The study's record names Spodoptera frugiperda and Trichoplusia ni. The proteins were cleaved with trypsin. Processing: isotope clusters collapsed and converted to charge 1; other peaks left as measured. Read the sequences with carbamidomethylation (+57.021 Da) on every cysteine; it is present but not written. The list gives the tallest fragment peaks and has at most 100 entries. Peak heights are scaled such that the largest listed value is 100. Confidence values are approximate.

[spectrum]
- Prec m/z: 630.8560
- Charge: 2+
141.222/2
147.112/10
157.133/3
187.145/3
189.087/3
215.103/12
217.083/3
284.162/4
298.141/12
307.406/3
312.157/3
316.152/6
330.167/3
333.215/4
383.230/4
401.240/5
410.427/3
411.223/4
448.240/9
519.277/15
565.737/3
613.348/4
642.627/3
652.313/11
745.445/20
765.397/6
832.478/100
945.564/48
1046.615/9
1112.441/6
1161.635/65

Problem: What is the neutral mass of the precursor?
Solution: From (m/z − 1.00728) × 2 we get 1259.697 Da.

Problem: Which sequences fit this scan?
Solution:
1. VN(deam)TISLLADSVK [very strong]

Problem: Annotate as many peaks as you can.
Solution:
ion	m/z
y8	832.478
y11	1161.635
y9	945.564
y7	745.445
y5	519.277
b3-H2O	298.141
b2	215.103
y1	147.112
y10	1046.615
y4	448.240
b3	316.152
y3	333.215
b4-H2O	411.223
internal N(deam)TI	330.167
internal N(deam)TI-H2O	312.157
internal N(deam)T	217.083
internal N(deam)T-CO	189.087

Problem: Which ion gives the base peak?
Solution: Peak m/z 832.478 -> y8: the last 8 residues (SLLADSVK), charge 1+.